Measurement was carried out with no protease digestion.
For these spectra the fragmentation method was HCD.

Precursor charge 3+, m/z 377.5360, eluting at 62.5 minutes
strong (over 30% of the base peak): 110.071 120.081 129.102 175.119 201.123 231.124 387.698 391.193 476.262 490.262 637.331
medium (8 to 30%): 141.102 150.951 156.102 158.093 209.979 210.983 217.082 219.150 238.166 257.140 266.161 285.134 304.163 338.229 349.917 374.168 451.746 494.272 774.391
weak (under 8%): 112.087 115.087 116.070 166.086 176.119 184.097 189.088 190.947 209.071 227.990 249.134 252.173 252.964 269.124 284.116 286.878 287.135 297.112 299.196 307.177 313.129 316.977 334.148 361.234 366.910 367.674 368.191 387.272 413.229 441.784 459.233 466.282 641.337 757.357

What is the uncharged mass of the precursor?
1129.586 Da [(m/z − 1.00728) × 3].

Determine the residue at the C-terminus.
That is arginine (R).

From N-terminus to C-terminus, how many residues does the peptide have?
It contains 9 residues.

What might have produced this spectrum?
* DIKHFVSER 0.99

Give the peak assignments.
110.07 Imm-H | 112.09 Imm-R-17 | 120.08 Imm-F | 158.09 y1-17 | 175.12 y1 | 189.09 int. SE-28 | 201.12 a2 | 217.08 int. SE | 238.17 int. KH-28 | 257.14 int. HF-28 | 266.16 int. KH | 285.13 int. HF | 287.14 y2-17 | 304.16 y2 | 374.17 y3-17 | 387.70 y6^2+ | 391.19 y3 | 413.23 int. KHF | 451.75 y7^2+ | 476.26 b4-18 | 490.26 y4 | 494.27 b4 | 637.33 y5 | 641.34 b5 | 757.36 y6-17 | 774.39 y6